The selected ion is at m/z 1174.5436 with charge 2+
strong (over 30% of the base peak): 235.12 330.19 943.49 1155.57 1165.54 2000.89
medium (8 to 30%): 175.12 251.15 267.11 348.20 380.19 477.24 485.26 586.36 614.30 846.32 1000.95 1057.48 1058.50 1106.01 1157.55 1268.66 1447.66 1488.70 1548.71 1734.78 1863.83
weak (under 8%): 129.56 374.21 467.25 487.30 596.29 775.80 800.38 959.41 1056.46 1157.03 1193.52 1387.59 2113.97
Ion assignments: 175.12 y1 +R | 374.21 y3 +QA | 487.30 y4 +I | 586.36 y5 +V | 943.49 y8 +QND | 1155.57 y10 +PD | 1193.52 b9 | 1387.59 b11-H2O | 1165.54 parent-H2O++
Candidates, best first:
1. QYLHQWSCFPDQNDVIQAR: fairly confident, 90%
Chemical formula: C104H150N30O31S
Precursor mass error: -3.3 ppm
Explained intensity: 33%
Bonds covered: 6 of 18
Protein match: Nebulin (Neb, A0A571BF58)
Protein's organism: Mus musculus

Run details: In terms of species, the sample is from Mus musculus. Experimental condition: strain: C57BL/6J; material: quadriceps muscle; extract: multiplexed kinase inhibitor bead enrichment. The protease here was trypsin. Fragmentation by HCD; spectra measured on Q Exactive HF.